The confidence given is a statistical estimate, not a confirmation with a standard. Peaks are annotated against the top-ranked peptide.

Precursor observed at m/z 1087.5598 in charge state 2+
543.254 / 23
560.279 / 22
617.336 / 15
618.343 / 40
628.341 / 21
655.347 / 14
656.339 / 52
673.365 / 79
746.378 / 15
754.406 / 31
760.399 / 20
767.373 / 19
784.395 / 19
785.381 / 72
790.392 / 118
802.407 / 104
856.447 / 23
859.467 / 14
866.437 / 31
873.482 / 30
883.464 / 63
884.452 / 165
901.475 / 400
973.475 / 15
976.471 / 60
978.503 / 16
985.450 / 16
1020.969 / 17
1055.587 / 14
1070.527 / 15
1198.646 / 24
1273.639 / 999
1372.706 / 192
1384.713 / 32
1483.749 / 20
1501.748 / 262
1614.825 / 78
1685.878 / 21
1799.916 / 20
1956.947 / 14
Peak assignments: {"1273.639": "y12", "901.475": "b9", "1501.748": "y14", "1372.706": "y13", "884.452": "b9-NH3", "790.392": "y8", "802.407": "b8", "673.365": "b7", "1614.825": "y15", "785.381": "b8-NH3", "883.464": "b9-H2O", "976.471": "y9", "656.339": "b7-NH3", "618.343": "y6", "1384.713": "b13", "873.482": "a9", "1198.646": "b12", "543.254": "b6-NH3", "560.279": "b6", "1685.878": "y16", "1483.749": "y14-H2O", "1799.916": "y17", "784.395": "b8-H2O", "978.503": "y19++", "1956.947": "b19"}
Top hit: AFGVNAIEVPVTWGDSVDVAK [almost certain]
Formula: C99H152N24O31; Calculated mass: 2173.1055 Da; Explained intensity: 91%; Bond coverage: 11 of 20; Precursor neutral mass: 2173.105 Da

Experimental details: For digestion, trypsin was used. Acquired on LTQ Orbitrap Velos with CID.